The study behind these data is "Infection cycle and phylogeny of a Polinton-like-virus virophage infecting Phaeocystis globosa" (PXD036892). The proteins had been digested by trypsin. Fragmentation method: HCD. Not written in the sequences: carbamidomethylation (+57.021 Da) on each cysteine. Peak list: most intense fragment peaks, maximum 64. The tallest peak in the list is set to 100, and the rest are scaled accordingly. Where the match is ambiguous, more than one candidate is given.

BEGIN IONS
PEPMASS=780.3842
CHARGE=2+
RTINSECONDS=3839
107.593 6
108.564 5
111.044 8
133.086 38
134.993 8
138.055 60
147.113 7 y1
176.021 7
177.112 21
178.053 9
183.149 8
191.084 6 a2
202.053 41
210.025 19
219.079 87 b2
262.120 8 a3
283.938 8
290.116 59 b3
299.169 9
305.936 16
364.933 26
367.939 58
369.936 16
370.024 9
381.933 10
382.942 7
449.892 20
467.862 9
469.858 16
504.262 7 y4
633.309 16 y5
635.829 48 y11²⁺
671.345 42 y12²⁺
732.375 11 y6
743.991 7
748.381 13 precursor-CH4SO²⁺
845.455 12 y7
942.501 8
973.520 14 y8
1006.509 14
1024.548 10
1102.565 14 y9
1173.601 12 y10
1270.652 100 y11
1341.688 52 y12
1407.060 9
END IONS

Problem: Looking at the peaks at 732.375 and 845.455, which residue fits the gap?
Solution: The difference is 113.080, which corresponds to leucine or isoleucine (L/I), residue mass 113.084.

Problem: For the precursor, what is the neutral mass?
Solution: The neutral mass is 1558.754 Da, from (m/z − 1.00728) × 2.

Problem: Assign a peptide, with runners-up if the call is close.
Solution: AM(+15.99)APAEQLVEEVEK (almost certain, 99%)

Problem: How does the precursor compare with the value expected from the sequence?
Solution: With a calculated m/z of 780.3847, the error comes to -0.7 ppm.

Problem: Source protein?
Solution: Clathrin heavy chain (PANT1444_LOCUS15705, A0A7S0HVD5, Phaeocystis antarctica), residues 157 to 170.

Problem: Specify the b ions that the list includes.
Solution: b2 and b3.